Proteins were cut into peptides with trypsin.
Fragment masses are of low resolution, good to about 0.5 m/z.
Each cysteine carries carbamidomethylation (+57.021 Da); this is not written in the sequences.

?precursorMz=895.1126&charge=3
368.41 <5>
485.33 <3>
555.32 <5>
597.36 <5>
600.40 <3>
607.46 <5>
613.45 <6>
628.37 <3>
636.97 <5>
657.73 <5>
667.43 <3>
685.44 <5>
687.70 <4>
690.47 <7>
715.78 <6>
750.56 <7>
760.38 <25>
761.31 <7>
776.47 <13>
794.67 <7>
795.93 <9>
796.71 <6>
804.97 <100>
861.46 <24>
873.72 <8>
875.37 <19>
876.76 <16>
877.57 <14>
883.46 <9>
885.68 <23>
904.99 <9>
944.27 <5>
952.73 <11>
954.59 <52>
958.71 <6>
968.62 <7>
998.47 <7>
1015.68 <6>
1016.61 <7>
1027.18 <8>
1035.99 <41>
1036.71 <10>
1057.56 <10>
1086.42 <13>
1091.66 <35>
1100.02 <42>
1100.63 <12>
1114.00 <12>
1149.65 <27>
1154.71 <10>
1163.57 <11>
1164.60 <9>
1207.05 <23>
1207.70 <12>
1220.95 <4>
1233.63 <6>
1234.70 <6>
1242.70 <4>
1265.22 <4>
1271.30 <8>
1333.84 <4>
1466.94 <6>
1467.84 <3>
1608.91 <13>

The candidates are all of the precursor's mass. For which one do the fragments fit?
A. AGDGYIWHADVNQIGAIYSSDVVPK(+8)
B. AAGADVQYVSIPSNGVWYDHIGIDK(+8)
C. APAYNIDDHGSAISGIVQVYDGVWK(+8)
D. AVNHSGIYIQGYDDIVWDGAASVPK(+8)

Answer: B
Matched b and y ion counts: 6 for A, 20 for B, 7 for C and 4 for D.

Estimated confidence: almost certain, 99%
Fragment ions:
y6: 690.47
y8 +YD: 968.62
y9 +W: 1154.71
y14: 1608.91
y14^2: 804.97
y15^2 +I: 861.46
y16^2 +S: 904.99
y17^2 +V: 954.59
y17^3: 636.97
y18^2 +Y: 1035.99
y19^2 +Q: 1100.02
y20^2 +V: 1149.65
y21^2 +D: 1207.05
y23^2 +GA: 1271.30
b6: 485.33
b7 +Q: 613.45
b8 +Y: 776.47
b9 +V: 875.37
b14^2: 687.70
b24^2: 1265.22
y14-H2O^2: 795.93
y18-H2O^2: 1027.18
b21-H2O^2 or b21-NH3^2: 1114.00